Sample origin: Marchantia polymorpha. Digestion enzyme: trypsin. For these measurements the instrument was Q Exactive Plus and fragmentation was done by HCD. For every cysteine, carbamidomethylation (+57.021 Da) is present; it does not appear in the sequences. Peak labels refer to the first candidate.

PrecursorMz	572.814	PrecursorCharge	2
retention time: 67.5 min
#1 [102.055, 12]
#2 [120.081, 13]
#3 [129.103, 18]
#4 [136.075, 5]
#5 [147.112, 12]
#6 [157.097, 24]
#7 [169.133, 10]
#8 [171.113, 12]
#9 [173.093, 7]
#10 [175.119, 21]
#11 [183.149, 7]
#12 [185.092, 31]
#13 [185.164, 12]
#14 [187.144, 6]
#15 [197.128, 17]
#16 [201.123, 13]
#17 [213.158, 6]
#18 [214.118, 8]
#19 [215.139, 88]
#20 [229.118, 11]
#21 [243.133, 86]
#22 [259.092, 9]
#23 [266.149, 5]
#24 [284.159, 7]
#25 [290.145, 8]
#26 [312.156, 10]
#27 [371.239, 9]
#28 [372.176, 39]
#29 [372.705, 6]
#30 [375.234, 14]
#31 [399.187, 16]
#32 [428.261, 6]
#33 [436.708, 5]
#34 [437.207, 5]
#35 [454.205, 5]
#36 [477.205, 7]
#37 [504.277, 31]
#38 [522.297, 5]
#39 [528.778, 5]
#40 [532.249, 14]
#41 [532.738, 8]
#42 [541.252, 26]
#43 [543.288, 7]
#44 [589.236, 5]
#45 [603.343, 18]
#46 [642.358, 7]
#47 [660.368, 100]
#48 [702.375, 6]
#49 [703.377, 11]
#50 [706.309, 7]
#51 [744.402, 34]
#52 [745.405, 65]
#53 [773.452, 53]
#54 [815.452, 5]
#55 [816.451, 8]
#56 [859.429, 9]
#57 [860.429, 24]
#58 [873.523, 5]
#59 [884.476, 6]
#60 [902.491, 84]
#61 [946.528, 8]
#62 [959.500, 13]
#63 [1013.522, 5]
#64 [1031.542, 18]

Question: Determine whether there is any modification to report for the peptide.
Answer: No, nothing to report.

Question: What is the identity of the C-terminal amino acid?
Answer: The residue is arginine (R).

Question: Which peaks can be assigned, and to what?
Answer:
175.12: y1
375.23: y3
504.28: y4
603.34: y5
660.37: y6
773.45: y7
902.49: y8
1031.54: y9
243.13: b2
372.18: b3
642.36: y6-H2O
884.48: y8-H2O
1013.52: y9-H2O
215.14: a2
129.10: int. GV-CO
157.10: int. GV
171.11: int. LG
201.12: int. SL
229.12: int. VE
259.09: int. EE
102.06: imm(E)

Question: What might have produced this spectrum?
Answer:
1. LEELGVESLR (99%)
Probably mixed in: SPVDPFEPVR (2+, m/z 571.80): b2 185.09, b3 284.16, y3 371.24, b4 399.19, y6 744.40, y7 859.43